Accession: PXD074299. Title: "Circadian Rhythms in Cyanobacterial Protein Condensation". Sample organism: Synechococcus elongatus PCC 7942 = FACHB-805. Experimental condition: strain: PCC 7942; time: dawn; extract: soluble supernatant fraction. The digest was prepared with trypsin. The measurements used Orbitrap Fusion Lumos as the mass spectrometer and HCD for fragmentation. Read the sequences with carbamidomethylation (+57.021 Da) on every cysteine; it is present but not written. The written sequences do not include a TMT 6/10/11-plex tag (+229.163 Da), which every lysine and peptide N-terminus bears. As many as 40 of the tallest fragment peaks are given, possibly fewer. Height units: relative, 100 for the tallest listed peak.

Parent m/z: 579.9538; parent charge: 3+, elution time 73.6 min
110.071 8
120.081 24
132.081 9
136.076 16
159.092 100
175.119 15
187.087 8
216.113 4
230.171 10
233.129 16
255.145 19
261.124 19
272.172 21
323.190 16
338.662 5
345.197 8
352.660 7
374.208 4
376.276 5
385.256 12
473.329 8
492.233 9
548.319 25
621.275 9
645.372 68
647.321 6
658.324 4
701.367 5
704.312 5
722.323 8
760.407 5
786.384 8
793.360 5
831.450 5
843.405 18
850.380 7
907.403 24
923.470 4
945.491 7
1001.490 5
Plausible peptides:
#1 DM[Oxidation]ETAGGWPYIPR (prob. 99%)
Modifications: oxidation on M2; Formula: C75[13C]4H117N18[15N]O23S; Calculated monoisotopic mass: 1736.8395 Da; Precursor mass error: +0.0 ppm; Bonds covered: 12 of 12; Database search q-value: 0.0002; Protein: Uncharacterized protein (Synpcc7942_0293, Q31RJ4); Residues: 74-86; Species: Synechococcus elongatus; Neutral mass: 1736.840 Da; Residues whose order the peaks leave open: none
Fragment annotation: 159.09: imm(W); 645.37: y(5)+; 548.32: y(4)+; 907.40: b(7)+; 272.17: y(2)+; 261.12: internal PY; 255.15: y(2)-NH3+; 843.41: b(7)-CH4SO+; 233.13: internal PY-CO; 323.19: y(5)++; 136.08: imm(Y); 175.12: y(1)+; 385.26: y(3)+; 230.17: cleaved tag; 621.28: b(3)+; 492.23: b(2)+; 722.32: b(4)+; 786.38: b(6)-CH4SO+; 345.20: b(1)+; 945.49: y(8)+; 850.38: b(6)+; 831.45: y(6)+; 793.36: b(5)+; 704.31: b(4)-H2O+; 374.21: internal PYI; 658.32: b(4)-CH4SO+